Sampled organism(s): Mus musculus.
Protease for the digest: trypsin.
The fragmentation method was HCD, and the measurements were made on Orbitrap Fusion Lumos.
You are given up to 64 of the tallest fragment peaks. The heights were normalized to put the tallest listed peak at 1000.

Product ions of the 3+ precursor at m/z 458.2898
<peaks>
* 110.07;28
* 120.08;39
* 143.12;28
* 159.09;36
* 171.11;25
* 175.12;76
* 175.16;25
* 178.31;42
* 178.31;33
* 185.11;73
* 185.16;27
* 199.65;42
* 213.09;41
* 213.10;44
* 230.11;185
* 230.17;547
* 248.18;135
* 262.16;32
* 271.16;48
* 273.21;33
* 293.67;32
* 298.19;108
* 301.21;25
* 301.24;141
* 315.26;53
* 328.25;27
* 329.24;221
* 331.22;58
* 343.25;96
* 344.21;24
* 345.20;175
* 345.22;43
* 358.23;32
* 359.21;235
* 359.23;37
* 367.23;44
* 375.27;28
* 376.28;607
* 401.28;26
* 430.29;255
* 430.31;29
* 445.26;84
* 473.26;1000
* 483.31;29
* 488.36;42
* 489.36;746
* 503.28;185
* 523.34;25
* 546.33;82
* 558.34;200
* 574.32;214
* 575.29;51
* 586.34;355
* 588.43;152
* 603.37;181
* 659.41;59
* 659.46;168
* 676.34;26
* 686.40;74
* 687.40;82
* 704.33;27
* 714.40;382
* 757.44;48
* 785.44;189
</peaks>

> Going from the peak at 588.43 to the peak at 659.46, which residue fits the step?
Observed 71.03, residue mass 71.04, matched to alanine (A).

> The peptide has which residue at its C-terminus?
Lysine, i.e. K.

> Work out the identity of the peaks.
b2 = 473.26, y2 = 489.36, y1 = 376.28, intact tag = 230.17, b4 = 714.40, b3 = 586.34, b1 = 359.21, a3 = 558.34, b5 = 785.44, y4 = 659.46, y3 = 588.43, a2 = 445.26, a4 = 686.40, a1 = 331.22, a5 = 757.44, internal-AV-CO = 143.12, internal-AV = 171.11

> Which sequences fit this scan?
  [TMT6plex]-ENLQAVLK[TMT6plex] (confidence 99%)

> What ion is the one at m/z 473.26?
m/z 473.26 is assigned as b2, that is, the first 2 residues (EN), charge 1+.

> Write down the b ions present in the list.
b1, b2, b3, b4 and b5.

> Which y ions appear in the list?
y1, y2, y3 and y4.

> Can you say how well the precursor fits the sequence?
Calculated m/z 458.2903 implies an error of -1.1 ppm.